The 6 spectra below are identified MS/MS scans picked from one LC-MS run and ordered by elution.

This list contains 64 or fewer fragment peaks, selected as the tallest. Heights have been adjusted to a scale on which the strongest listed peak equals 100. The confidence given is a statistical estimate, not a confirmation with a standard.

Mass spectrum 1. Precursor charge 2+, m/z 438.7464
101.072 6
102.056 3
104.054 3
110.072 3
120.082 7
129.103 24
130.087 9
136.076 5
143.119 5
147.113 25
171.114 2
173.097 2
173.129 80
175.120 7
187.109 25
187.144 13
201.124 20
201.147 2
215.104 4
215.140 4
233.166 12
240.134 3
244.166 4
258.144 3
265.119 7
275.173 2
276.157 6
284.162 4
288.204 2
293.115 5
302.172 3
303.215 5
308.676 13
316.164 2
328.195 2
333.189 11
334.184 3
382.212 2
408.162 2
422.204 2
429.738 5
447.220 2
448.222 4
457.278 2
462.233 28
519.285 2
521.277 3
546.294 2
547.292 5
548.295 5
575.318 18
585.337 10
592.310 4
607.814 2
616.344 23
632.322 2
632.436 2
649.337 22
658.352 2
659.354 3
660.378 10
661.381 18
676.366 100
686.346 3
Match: TVTIETGR
ID confidence: 0.98
Could also be: nothing close
Peak identities: 175.120 y1 | 333.189 y3 | 462.233 y4 | 575.318 y5 | 676.366 y6 | 201.124 b2 | 302.172 b3 | 316.164 y3-NH3 | 658.352 y6-H2O | 284.162 b3-H2O | 173.129 a2 | 429.738 parent-H2O(2+) | 187.144 TI-CO internal | 215.140 TI internal | 102.056 immonium E

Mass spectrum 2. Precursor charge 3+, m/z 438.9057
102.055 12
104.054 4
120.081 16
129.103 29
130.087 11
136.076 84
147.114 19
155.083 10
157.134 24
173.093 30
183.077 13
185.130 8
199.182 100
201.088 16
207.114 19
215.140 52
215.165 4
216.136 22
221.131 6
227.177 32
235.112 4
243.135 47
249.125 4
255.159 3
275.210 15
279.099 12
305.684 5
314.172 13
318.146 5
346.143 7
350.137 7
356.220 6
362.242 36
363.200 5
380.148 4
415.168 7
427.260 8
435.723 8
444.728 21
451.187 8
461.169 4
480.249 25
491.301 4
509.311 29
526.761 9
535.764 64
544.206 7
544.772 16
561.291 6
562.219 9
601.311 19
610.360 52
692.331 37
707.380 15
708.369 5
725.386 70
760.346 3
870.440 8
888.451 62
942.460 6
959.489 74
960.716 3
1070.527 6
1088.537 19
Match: ILEAYDTFSKK
ID confidence: 0.99
Could also be: nothing close
Peak identities: 147.114 y1 | 275.210 y2 | 362.242 y3 | 509.311 y4 | 255.159 y4(2+) | 610.360 y5 | 305.684 y5(2+) | 725.386 y6 | 363.200 y6(2+) | 888.451 y7 | 444.728 y7(2+) | 959.489 y8 | 480.249 y8(2+) | 1088.537 y9 | 544.772 y9(2+) | 601.311 y10(2+) | 227.177 b2 | 356.220 b3 | 427.260 b4 | 129.103 y1-H2O | 130.087 y1-NH3 | 491.301 y4-H2O | 707.380 y6-H2O | 870.440 y7-H2O | 435.723 y7-H2O(2+) | 942.460 y8-NH3 | 1070.527 y9-H2O | 535.764 y9-H2O(2+) | 199.182 a2 | 173.093 EA-CO internal | 183.077 EA-H2O internal | 201.088 EA internal | 215.140 LE-CO internal | 216.136 SK internal | 221.131 TF-CO internal | 243.135 LE internal | 249.125 TF internal | 279.099 YD internal | 314.172 LEA internal | 350.137 AYD internal | 380.148 YDT internal | 451.187 AYDT internal | 102.055 immonium E | 120.081 immonium F | 136.076 immonium Y

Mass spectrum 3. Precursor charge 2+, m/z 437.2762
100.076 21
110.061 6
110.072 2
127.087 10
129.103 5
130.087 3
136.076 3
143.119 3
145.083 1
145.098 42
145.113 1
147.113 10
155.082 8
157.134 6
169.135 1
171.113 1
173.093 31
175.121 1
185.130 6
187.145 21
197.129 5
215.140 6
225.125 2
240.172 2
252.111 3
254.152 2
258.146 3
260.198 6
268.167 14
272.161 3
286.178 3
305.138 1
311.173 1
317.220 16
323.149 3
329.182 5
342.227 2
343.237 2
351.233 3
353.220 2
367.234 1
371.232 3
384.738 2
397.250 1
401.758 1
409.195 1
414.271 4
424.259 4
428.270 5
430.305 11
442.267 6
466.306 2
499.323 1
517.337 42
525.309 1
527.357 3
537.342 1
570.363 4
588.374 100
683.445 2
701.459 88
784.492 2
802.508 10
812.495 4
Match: ATLASLGLK
ID confidence: 0.99
Could also be: nothing close
Peak identities: 147.113 y1 | 260.198 y2 | 317.220 y3 | 430.305 y4 | 517.337 y5 | 588.374 y6 | 701.459 y7 | 351.233 y7(2+) | 802.508 y8 | 401.758 y8(2+) | 173.093 b2 | 286.178 b3 | 129.103 y1-H2O | 130.087 y1-NH3 | 499.323 y5-H2O | 570.363 y6-H2O | 683.445 y7-H2O | 342.227 y7-H2O(2+) | 784.492 y8-H2O | 155.082 b2-H2O | 268.167 b3-H2O | 145.098 a2 | 428.270 parent-H2O(2+) | 143.119 LG-CO internal | 157.134 LA-CO internal | 171.113 LG internal | 185.130 LA internal | 187.145 TL-CO internal | 197.129 TL-H2O internal | 215.140 TL internal | 254.152 LAS-H2O internal | 258.146 SLG internal | 272.161 LAS internal | 329.182 ASLG internal | 371.232 SLGL internal

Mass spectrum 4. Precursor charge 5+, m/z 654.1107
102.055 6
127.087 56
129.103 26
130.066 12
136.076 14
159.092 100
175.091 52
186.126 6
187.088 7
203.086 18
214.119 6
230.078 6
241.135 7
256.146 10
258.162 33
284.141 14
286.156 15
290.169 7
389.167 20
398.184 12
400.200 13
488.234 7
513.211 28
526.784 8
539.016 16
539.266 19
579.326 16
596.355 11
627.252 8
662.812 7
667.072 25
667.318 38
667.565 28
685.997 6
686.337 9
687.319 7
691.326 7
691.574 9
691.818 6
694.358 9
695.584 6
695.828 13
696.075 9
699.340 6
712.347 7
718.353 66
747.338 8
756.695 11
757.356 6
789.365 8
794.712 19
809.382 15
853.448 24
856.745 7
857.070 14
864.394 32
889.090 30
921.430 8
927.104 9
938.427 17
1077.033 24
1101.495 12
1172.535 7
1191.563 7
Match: AMWVNPWNDPSIKPHSYAAYEDDFREK
ID confidence: 0.99
Could also be: nothing close
Peak identities: 579.326 y4 | 290.169 y4(2+) | 694.358 y5 | 809.382 y6 | 938.427 y7 | 1101.495 y8 | 1172.535 y9 | 747.338 y12(2+) | 864.394 y14(2+) | 685.997 y17(3+) | 1077.033 y18(2+) | 718.353 y18(3+) | 756.695 y19(3+) | 1191.563 y20(2+) | 794.712 y20(3+) | 856.745 y21(3+) | 889.090 y22(3+) | 927.104 y23(3+) | 203.086 b2 | 389.167 b3 | 488.234 b4 | 699.340 b6 | 129.103 y1-H2O | 175.091 a2 | 186.126 VN-CO internal | 214.119 VN internal | 230.078 ND internal | 256.146 PW-CO internal | 258.162 WV-CO internal | 284.141 PW internal | 286.156 WV internal | 398.184 NPW internal | 400.200 WVN internal | 513.211 PWND internal | 102.055 immonium E | 136.076 immonium Y | 159.092 immonium W | 686.337 y17(3+) iso1

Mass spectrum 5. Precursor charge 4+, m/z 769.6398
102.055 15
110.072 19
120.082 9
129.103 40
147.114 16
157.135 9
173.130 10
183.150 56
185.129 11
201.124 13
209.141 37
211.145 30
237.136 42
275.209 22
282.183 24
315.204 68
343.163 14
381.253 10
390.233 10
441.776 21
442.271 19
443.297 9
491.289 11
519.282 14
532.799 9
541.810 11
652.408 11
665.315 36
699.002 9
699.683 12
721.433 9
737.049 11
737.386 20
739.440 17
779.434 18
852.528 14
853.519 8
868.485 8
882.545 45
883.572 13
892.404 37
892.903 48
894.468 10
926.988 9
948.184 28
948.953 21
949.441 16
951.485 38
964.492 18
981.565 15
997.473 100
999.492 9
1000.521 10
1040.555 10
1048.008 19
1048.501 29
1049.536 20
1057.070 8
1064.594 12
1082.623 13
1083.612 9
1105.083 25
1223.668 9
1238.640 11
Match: IAKEPISLETPIGDEEDSSLGDFIEDKK
ID confidence: 0.99
Could also be: nothing close
Peak identities: 147.114 y1 | 275.209 y2 | 390.233 y3 | 519.282 y4 | 779.434 y6 | 894.468 y7 | 951.485 y8 | 1238.640 y11 | 892.404 y16(2+) | 948.953 y17(2+) | 997.473 y18(2+) | 665.315 y18(3+) | 1048.008 y19(2+) | 699.002 y19(3+) | 964.492 y26(3+) | 185.129 b2 | 442.271 b4 | 652.408 b6 | 739.440 b7 | 852.528 b8 | 981.565 b9 | 491.289 b9(2+) | 1082.623 b10 | 541.810 b10(2+) | 129.103 y1-H2O | 721.433 b7-H2O | 1064.594 b10-H2O | 532.799 b10-H2O(2+) | 157.135 a2 | 173.130 IS-CO internal | 183.150 PI-CO internal | 201.124 IS internal | 211.145 PI internal | 102.055 immonium E | 120.082 immonium F | 892.903 y16(2+) iso1 | 1048.501 y19(2+) iso1

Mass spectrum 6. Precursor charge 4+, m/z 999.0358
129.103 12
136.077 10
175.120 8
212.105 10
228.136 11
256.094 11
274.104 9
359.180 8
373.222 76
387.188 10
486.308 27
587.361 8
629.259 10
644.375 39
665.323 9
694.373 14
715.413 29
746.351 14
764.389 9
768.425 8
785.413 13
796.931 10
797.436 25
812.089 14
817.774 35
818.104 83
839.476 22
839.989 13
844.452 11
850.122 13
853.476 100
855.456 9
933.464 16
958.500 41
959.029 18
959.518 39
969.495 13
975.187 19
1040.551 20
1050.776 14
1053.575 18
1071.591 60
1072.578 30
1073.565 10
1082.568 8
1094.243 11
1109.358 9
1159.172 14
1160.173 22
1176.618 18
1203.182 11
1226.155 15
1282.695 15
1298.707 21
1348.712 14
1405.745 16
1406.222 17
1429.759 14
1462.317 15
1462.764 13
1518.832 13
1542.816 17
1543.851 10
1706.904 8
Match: KFADILKNHPVTGQGLPNYGTNVLMNVINEAGTLPTR
ID confidence: 0.90
Could also be: nothing close
Peak identities: 175.120 y1 | 373.222 y3 | 486.308 y4 | 587.361 y5 | 644.375 y6 | 715.413 y7 | 844.452 y8 | 958.500 y9 | 1071.591 y10 | 1053.575 y10-H2O | 1406.222 y27-H2O(2+) | 359.180 LMN internal | 136.077 immonium Y

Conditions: Experimental condition: material: cells; genotype: wild type; treatment: electron donor: methanol; dose: 20 mM; medium: sulfate basal medium with cobalt and vitamin B12; time: mid-exponential phase. Protease for the digest: trypsin. The instrument in this experiment was Orbitrap Exploris 480; ions were fragmented by HCD.